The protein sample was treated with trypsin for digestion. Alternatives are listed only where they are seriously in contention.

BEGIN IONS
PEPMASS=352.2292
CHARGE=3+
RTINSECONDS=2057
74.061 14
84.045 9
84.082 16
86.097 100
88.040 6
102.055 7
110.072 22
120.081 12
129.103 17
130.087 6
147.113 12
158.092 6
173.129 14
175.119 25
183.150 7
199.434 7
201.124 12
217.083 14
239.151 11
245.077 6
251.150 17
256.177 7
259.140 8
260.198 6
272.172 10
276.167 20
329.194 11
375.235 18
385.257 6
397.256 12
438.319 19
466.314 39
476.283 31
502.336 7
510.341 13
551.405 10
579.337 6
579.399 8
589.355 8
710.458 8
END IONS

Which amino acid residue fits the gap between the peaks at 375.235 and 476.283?
The separation is 101.048, consistent with threonine (T) at residue mass 101.048.

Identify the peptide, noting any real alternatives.
VRPLLTVTR
Match confidence: confident, 99%

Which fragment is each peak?
mz,ion
86.097,immonium L/I
466.314,b4
476.283,y4
175.119,y1
276.167,y2
438.319,a4
375.235,y3
74.061,immonium T
173.129,TV-28 internal
201.124,TV internal
239.151,b2-17
551.405,a5
259.140,y2-17
579.399,b5
256.177,b2
158.092,y1-17

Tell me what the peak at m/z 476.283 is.
The peak at m/z 476.283 belongs to y4, i.e. the last 4 residues (TVTR), charge 1+.

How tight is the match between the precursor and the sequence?
A theoretical m/z of 352.2292 puts the error at -0.1 ppm.